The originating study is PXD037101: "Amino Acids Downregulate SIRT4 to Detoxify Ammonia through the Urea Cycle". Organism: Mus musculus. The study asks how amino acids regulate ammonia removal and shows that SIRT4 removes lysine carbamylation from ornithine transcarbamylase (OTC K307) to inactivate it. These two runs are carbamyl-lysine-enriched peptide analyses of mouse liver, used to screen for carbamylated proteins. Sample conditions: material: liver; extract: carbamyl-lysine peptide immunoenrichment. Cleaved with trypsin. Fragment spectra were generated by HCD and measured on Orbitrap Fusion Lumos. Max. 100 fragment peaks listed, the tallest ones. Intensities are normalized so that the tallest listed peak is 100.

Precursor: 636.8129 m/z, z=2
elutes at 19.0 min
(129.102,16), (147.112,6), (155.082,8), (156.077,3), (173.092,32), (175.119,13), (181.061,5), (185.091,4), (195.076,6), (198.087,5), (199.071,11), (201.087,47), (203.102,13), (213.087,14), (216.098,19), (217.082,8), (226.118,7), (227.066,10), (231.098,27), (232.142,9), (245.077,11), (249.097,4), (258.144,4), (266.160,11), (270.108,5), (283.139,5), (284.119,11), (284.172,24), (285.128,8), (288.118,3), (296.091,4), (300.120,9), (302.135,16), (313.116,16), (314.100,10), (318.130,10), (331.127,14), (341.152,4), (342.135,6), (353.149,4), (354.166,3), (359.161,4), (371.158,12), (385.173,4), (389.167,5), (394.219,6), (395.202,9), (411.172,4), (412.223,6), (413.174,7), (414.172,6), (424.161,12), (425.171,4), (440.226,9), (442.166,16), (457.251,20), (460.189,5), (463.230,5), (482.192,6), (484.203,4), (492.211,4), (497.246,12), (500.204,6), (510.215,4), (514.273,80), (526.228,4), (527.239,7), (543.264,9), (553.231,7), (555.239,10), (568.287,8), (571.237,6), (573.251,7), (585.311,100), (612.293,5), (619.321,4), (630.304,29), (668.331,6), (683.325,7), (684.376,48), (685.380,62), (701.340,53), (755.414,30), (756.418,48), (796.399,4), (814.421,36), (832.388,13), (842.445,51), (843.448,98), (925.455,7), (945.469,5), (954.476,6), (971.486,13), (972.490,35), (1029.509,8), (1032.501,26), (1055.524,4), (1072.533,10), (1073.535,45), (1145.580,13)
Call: AETESAVAGPQGR (confident)
Modified residues: none
Formula: C51H85N17O21
Calculated monoisotopic mass: 1271.6106 Da
Explained intensity: 37%
Bonds covered: 10 of 12
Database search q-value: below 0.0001
Protein: Sedoheptulokinase (Shpk, Q9D5J6)
Position in protein: 44-56
Organism: Mus musculus
Peak assignments: [(173.092, "a(2)+"), (175.119, "y(1)+"), (201.087, "b(2)+"), (226.118, "int AGP"), (232.142, "y(2)+"), (258.144, "int SAV"), (270.108, "int ESA-H2O"), (283.139, "int GPQ"), (288.118, "int ESA"), (300.120, "int TES-H2O"), (302.135, "b(3)+"), (318.130, "int TES"), (389.167, "int TESA"), (440.226, "y(4)-NH3+"), (457.251, "y(4)+"), (497.246, "y(5)-NH3+"), (500.204, "b(5)-H2O+"), (514.273, "y(5)+"), (568.287, "y(6)-NH3+"), (571.237, "b(6)-H2O+"), (585.311, "y(6)+"), (684.376, "y(7)+"), (755.414, "y(8)+"), (842.445, "y(9)+"), (971.486, "y(10)+"), (1072.533, "y(11)+")]